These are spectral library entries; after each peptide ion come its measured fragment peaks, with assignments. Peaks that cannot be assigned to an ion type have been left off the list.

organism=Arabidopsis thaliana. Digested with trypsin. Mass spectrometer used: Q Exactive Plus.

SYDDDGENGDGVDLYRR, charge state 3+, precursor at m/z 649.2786
136.076 21 imm Y
175.120 8 y1
223.107 100 a2
231.062 3 internal DD
251.101 12 b2
366.130 4 b3
439.741 8 y7(2+)
582.788 3 y10(2+)
607.359 7 y4
675.820 12 y12(2+)
722.395 2 y5
733.328 6 y13(2+)
790.849 5 y14(2+)
839.850 2 y15-NH3(2+)
848.362 17 y15(2+)
878.492 3 y7
1033.520 2 y9-NH3
Match confidence: firm, 99%

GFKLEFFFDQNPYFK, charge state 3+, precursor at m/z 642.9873
101.071 1 imm Q
120.080 100 imm F
129.103 20 y1-H2O
130.086 6 y1-NH3
136.076 5 imm Y
147.112 10 y1
177.100 5 a2
233.128 3 internal PY-CO
235.105 3 internal FD-CO
243.107 1 internal QN
243.132 3 internal LE
244.092 2 internal DQ
261.122 4 internal PY
263.103 5 internal FD
294.182 9 y2
358.134 1 internal DQN
428.266 1 b4-H2O
446.276 1 b4
457.242 1 y3
554.291 16 y4
575.328 5 b5
668.338 6 y5
694.393 1 a6
722.378 8 b6
779.373 4 y6-NH3
796.406 4 y6
869.444 7 b7
894.410 1 y7-NH3
911.424 12 y7
1058.475 6 y8
Match confidence: firm, 99%

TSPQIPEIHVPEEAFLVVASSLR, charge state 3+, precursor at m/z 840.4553
101.071 7 imm Q
110.071 15 imm H
120.081 42 imm F
161.092 19 a2
175.119 12 y1
189.085 15 b2
197.127 5 internal VP
198.123 10 internal PQ-CO
199.108 5 internal PE-CO
201.122 9 internal SL
226.118 100 internal PQ
227.103 9 internal PE
339.202 46 internal PQI
356.143 6 internal PEE
375.233 7 y3
414.197 14 b4
427.182 6 internal PEEA
462.264 13 y4
527.280 8 b5
533.306 25 y5
576.315 45 internal PEIHV
632.373 42 y6
678.380 6 internal PQIPEI
731.448 37 y7
844.535 21 y8
991.609 12 y9
997.042 23 y18(2+)
1053.571 6 y19(2+)
1062.613 7 y10
1166.143 6 y21(2+)
1166.636 10 y21(2+) M+1
1191.659 6 y11
1417.752 72 y13
1516.837 6 y14
Match confidence: firm, 99%

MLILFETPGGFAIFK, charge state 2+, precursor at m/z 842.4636
120.080 42 imm F
129.103 12 y1-H2O
130.086 5 y1-NH3
147.112 13 y1
217.135 50 a2
245.130 100 b2
277.119 5 internal FE
294.183 13 y2
358.212 57 b3
374.243 8 internal ILF
378.167 5 internal FET
407.264 5 y3
443.305 5 a4
460.262 5 y9-H2O(2+)
471.304 7 b4
478.304 7 y4
543.292 16 internal PGGFAI
836.468 53 y8
937.524 21 y9
1049.524 6 y10-NH3
1066.566 19 y10
1213.634 29 y11
1326.694 12 y12
1327.699 13 y12 M+1
Match confidence: firm, 99%

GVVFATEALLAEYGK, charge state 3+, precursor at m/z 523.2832
102.055 16 imm E
120.080 100 imm F
129.102 46 a2
130.086 3 y1-NH3
136.075 39 imm Y
147.112 10 y1
157.096 10 b2
204.134 10 y2
256.166 7 b3
367.193 14 y3
478.219 3 y4-H2O
496.242 6 y4
567.274 19 y5
680.357 17 y6
793.449 7 y7
Match confidence: firm, 99%

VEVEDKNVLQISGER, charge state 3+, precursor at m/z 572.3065
101.071 11 imm Q
102.055 16 imm E
175.119 37 y1
201.122 100 a2
229.118 79 b2
258.144 7 internal ISG
361.181 10 y3
448.212 38 y4
561.300 41 y5
672.331 11 y6-NH3
685.350 9 y12-H2O(2+)
689.352 47 y6
743.891 9 y13(2+)
802.451 27 y7
814.395 9 b7
901.523 14 y8
913.468 9 b8
1015.562 12 y9
Match confidence: firm, 99%